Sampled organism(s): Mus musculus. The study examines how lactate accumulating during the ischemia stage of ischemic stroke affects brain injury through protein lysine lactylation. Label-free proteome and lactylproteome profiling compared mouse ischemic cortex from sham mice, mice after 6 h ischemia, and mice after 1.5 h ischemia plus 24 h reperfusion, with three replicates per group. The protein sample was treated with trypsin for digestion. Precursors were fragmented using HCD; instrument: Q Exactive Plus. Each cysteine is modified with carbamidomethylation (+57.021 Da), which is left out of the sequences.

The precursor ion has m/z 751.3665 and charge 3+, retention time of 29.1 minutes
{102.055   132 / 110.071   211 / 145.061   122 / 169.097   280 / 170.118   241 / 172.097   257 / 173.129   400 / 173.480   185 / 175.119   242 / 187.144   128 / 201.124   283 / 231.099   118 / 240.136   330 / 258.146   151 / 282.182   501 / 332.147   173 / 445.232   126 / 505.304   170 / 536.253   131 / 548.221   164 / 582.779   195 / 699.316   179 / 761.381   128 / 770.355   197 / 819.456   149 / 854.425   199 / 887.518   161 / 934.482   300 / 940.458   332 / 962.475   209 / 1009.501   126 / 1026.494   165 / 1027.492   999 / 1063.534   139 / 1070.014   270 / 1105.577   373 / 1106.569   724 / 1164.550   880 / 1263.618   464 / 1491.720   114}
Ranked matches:
#1 ISGASEK[Lactyl]DIVH[Oxidation]SGLAYTMER | 40%
#2 anything else | 60%
Precursor neutral mass: 2251.078 Da
Peak identities: E immonium at 102.06, H immonium at 110.07, internal SG at 145.06, a2 at 173.13, y1 at 175.12, b2 at 201.12, b3-H2O at 240.14, b3 at 258.15, y4 at 536.25, y5 at 699.32, y6 at 770.36, y14^2+ at 854.43, y8 at 940.46, y18^2+ at 1026.49, y9 at 1027.49, y19^2+ at 1070.01